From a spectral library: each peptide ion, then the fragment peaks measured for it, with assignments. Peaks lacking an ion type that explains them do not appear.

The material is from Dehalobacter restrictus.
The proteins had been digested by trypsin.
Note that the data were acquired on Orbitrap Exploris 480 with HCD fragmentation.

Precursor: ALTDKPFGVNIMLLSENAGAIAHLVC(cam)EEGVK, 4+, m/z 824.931
-----
1. 120.081(52) [immonium F]
2. 129.102(38) [y1-H2O]
3. 147.113(36) [y1]
4. 157.133(42) [a2]
5. 185.128(42) [b2]
6. 200.140(23) [int. NI-CO]
7. 217.082(19) [int. TD]
8. 217.137(26) [int. IM-CO]
9. 228.134(17) [int. NI]
10. 242.150(21) [int. GAI]
11. 245.131(26) [int. IM]
12. 303.202(20) [y3]
13. 432.245(17) [y4]
14. 513.273(25) [b10-H2O++]
15. 522.280(37) [b10++]
16. 578.823(54) [b11++]
17. 691.860(23) [y13++]
18. 692.359(27) [y13++ isotope]
19. 721.316(28) [y6]
20. 727.379(20) [y14++]
21. 784.397(33) [y15++]
22. 820.388(33) [y7]
23. 848.918(28) [y16++]
24. 892.434(92) [y17++]
25. 929.511(32) [b9]
26. 933.471(25) [y8]
27. 948.977(56) [y18++]
28. 1005.523(37) [y19++]
29. 1043.552(100) [b10]
30. 1070.531(42) [y9]
31. 1071.538(49) [y9 isotope]
32. 1141.566(61) [y10]
33. 1156.636(30) [b11]
34. 1254.648(25) [y11]
35. 1287.676(19) [b12]
36. 1382.707(19) [y13]
37. 1383.709(22) [y13 isotope]
-----
Est. probability: 99%